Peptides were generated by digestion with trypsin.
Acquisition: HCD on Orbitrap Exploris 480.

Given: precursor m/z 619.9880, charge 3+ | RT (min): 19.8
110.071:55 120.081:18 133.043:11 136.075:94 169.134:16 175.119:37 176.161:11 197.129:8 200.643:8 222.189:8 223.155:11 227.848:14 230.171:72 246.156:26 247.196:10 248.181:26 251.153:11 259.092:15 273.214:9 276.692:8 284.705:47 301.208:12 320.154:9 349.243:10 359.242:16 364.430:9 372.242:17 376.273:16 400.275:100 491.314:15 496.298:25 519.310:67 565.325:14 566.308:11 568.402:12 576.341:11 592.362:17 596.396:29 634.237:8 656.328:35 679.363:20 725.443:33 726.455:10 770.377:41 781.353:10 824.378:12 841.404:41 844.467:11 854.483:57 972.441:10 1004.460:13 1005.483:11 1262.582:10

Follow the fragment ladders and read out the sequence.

Since the precursor at m/z 619.9880 has charge 3+, its neutral mass is 1856.942 Da.

From a start of water plus a proton (19.018), the y ions read from the C-terminal end:
y1 175.119: +156.101 = R
y2 246.156: +71.037 = A
y3 359.242: +113.086 = L/I
y4 496.298: +137.056 = H
y5 656.328: +160.030 = C(+57.02)
y6 770.377: +114.049 = N
y7 841.404: +71.027 = A
y8 1004.460: +163.056 = Y
Going from the last y ion to the whole peptide (MH+): 853.49 = residues left unassigned

b ladder, read from the N-terminal end, beginning with a proton (1.007):
b? 400.275: +399.268 = possibly A + V, or G + L/I, after taking off the terminal +229.16
b? 596.396: +196.121 = possibly P + V
b? 725.443: +129.047 = E
b? 854.483: +129.040 = E

Together the steps give <399.268><196.121>EEYANC(cam)HLAR, with each open stretch written as its mass. L stands for leucine or isoleucine, which have the same mass.

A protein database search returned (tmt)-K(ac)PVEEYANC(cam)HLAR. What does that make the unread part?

399.268: (tmt)-K(ac), 399.268 by calculation
196.121: PV, 196.121 by calculation
The peptide's calculated mass is 1856.941 Da.

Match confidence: 90%
Fragment ions: 110.071 is Imm-H, 133.043 is Imm-C(cam), 136.075 is Imm-Y, 169.134 is int(PV-CO), 175.119 is y1, 197.129 is int(PV), 200.643 is b1^2, 230.171 is cleaved tag, 246.156 is y2, 259.092 is int(EE), 320.154 is y5-NH3^2, 359.242 is y3, 400.275 is b1, 496.298 is y4, 568.402 is a3, 596.396 is b3, 656.328 is y5, 725.443 is b4, 770.377 is y6, 824.378 is y7-NH3, 841.404 is y7, 854.483 is b5, 1004.460 is y8, 1262.582 is y10